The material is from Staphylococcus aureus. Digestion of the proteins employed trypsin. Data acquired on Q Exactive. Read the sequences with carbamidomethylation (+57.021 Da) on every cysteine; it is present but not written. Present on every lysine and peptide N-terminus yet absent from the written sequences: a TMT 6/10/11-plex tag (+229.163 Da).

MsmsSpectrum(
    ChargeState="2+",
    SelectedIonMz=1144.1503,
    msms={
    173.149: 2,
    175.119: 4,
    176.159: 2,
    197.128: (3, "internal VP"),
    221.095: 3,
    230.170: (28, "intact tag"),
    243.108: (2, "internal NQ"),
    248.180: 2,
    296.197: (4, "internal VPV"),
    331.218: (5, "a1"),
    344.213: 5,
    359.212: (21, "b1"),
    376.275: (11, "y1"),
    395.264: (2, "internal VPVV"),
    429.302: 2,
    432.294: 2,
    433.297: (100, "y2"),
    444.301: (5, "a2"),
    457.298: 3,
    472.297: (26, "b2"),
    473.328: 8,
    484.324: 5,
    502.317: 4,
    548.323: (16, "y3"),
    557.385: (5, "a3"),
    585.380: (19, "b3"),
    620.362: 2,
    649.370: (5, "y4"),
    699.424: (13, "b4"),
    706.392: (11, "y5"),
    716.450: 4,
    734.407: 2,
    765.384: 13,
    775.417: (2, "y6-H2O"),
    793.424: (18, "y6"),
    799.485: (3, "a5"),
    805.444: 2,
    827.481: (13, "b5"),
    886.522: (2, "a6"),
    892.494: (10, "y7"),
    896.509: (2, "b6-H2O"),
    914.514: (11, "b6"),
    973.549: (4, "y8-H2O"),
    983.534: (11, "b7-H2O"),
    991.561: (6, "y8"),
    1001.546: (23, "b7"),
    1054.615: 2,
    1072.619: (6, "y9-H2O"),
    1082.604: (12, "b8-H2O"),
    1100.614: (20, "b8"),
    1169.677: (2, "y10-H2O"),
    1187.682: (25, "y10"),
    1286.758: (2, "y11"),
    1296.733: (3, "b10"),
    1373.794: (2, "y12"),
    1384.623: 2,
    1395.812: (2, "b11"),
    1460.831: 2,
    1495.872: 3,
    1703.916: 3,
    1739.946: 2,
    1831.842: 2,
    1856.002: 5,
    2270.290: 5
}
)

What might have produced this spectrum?
ELINQSSVPVVVSGTN(+0.98)GK
Chance of being right: 0.99

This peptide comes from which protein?
Catabolite control protein A (ccpA, P67655), residues 133 to 150.

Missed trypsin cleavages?
No missed cleavages.